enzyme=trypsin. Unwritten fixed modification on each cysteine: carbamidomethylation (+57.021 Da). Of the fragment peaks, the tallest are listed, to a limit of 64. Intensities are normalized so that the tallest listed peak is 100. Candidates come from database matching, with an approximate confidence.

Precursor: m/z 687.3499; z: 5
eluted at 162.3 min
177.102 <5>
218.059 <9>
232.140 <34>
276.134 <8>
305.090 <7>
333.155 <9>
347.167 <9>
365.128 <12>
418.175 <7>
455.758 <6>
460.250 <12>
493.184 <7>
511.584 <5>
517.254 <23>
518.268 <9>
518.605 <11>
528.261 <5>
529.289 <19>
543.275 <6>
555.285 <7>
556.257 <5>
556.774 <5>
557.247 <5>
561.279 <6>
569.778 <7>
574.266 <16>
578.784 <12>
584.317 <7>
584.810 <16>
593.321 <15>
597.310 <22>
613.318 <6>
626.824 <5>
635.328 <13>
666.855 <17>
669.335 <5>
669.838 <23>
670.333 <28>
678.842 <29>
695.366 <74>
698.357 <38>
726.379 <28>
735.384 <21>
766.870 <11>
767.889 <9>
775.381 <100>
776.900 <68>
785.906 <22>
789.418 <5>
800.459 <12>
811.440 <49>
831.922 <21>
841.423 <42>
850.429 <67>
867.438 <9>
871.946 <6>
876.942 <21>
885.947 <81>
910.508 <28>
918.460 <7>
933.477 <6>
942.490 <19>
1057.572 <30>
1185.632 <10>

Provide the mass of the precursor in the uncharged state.
Evaluating 5 × (m/z − 1.00728) gives 3431.713 Da.

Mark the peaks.
y2 +GR at 232.140, y3 +D at 347.167, y4 +L at 460.250, y5 +H at 597.310, y6 +T at 698.357, y7 +L at 811.440, y8 +V at 910.508, y8^2+ at 455.758, y9 +F at 1057.572, y9^2+ at 529.289, y10 +Q at 1185.632, y10^2+ at 593.321, y11^2+ +F at 666.855, y12^2+ +G at 695.366, y13^2+ +C at 775.381, y13^3+ at 517.254, y14^2+ +L at 831.922, y15^2+ +A at 867.438, b5 at 543.275, b7 +FV at 789.418, b8 +E at 918.460, b9^2+ +H at 528.261, b10^2+ +T at 578.784, b11^2+ +L at 635.328, b12^2+ +S at 678.842, b13^2+ +L at 735.384, b14^2+ +T at 785.906, b15^2+ +E at 850.429, b16^2+ +A at 885.947, b17^2+ +L at 942.490, y10-H2O^2+ at 584.317, y10-NH3^2+ at 584.810, y13-NH3^2+ at 766.870, b10-H2O^2+ at 569.778, b12-H2O^2+ at 669.838, b12-NH3^2+ at 670.333, b13-H2O^2+ at 726.379, b14-H2O^2+ at 776.900, b15-H2O^2+ at 841.423, b16-H2O^2+ at 876.942, b17-H2O^2+ at 933.477, CG internal at 218.059, FQ internal at 276.134, GFQ internal at 333.155, CGF internal at 365.128, CGFQ internal at 493.184

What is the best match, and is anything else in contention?
KGEDLFVEHTLSLTEALCGFQFVLTHLDGR (high, 99%)